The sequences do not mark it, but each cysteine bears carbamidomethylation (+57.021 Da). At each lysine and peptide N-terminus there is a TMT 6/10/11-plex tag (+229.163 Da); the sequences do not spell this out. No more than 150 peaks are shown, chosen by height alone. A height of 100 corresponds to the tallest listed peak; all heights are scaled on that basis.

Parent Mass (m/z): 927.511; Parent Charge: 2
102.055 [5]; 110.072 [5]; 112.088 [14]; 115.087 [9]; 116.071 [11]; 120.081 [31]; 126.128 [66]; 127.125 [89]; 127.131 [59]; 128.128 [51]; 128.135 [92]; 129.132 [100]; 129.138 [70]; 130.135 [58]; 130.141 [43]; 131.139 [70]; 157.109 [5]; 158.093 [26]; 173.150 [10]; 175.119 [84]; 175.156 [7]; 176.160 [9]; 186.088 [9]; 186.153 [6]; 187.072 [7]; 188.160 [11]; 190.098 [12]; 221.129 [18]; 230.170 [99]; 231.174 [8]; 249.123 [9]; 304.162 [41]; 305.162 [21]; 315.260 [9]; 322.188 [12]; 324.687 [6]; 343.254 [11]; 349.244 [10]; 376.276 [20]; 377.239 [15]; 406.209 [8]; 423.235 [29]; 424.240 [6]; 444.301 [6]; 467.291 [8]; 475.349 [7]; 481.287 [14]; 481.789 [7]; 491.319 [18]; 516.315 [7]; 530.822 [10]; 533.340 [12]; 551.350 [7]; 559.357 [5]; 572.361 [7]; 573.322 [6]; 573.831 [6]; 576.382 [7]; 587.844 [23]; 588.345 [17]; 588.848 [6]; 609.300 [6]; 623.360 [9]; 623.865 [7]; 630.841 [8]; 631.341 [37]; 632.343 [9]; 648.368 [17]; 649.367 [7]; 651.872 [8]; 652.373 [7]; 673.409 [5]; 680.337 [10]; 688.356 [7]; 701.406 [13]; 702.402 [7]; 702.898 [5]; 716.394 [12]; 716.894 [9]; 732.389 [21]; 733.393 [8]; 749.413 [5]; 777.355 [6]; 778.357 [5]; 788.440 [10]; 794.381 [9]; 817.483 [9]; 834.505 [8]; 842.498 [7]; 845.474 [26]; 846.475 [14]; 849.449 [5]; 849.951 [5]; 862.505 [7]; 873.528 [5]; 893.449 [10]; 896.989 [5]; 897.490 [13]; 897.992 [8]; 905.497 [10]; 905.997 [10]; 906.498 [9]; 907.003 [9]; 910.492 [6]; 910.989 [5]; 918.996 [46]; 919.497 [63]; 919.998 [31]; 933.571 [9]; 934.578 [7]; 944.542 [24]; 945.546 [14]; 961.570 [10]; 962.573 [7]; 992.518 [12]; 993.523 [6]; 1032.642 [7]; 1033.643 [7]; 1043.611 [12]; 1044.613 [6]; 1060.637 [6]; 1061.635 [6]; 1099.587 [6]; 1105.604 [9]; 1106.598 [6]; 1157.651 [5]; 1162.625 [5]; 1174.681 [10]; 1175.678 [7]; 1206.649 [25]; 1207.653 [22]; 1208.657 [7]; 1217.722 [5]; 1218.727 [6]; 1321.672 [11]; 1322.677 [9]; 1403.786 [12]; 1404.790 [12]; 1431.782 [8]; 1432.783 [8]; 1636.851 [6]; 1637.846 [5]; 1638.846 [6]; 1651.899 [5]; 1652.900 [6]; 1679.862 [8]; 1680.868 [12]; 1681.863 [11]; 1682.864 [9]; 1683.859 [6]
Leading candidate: FRDTIVVNAGETFR - confident
Modifications: only the fixed ones; Elemental formula: C80[13C]4H133N22[15N]O24; Share of listed intensity explained: 77%; Cleavages seen: 13 of 13; Neutral mass: 1853.007 Da; Order taken from the database: none
Explained peaks:
mz,ion
129.132,tag reporter
230.170,tag ion
128.135,tag reporter
127.125,tag reporter
175.119,y1
129.138,tag reporter
131.139,tag reporter
126.128,tag reporter
919.497,precursor-NH3++ iso1
127.131,tag reporter
130.135,tag reporter
128.128,tag reporter
918.996,precursor-NH3++
130.141,tag reporter
631.341,b3-NH3
919.998,precursor-NH3++ iso2
120.081,imm(F)
423.235,y3
845.474,b5-NH3
158.093,y1-NH3
1206.649,y11
944.542,b6-NH3
587.844,b8++
1207.653,y11 iso1
732.389,b4-NH3
221.129,internal-TF-CO
648.368,b3
588.345,b8++ iso1
377.239,b1
112.088,imm(R-NH3)
945.546,b6-NH3 iso1
846.475,b5-NH3 iso1
533.340,b2
1403.786,a11
1404.790,a11 iso1
1043.611,b7-NH3
716.394,b11++
322.188,y2
992.518,y9
1321.672,y12
680.337,y6
1174.681,b8
961.570,b6
349.244,a1
893.449,y8
530.822,b7++
632.343,b3-NH3 iso1
186.088,internal-NA
1322.677,y12 iso1
1105.604,y10
716.894,b11++ iso1
249.123,internal-TF
933.571,a6
794.381,y7
623.360,b9++
406.209,y3-NH3
1431.782,b11
231.174,tag ion iso1
733.393,b4-NH3 iso1
651.872,b10++
834.505,a5
1432.783,b11 iso1
1032.642,a7
1208.657,y11 iso2
652.373,b10++ iso1
934.578,a6 iso1
649.367,b3 iso1
623.865,b9++ iso1
962.573,b6 iso1
187.072,internal-GE
516.315,b2-NH3
1175.678,b8 iso1
862.505,b5
1033.643,a7 iso1
1060.637,b7
777.355,y7-NH3
993.523,y9 iso1
588.848,b8++ iso2
1061.635,b7 iso1
424.240,y3 iso1
1044.613,b7-NH3 iso1
609.300,y5
102.055,imm(E)
749.413,b4
157.109,y1-H2O
1157.651,b8-NH3
778.357,y7-NH3 iso1

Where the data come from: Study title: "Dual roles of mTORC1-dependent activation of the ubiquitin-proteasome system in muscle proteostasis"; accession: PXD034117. Species: Mus musculus. Conditions of this sample: material: skeletal muscle. The protease here was trypsin. Instrument | Q Exactive HF.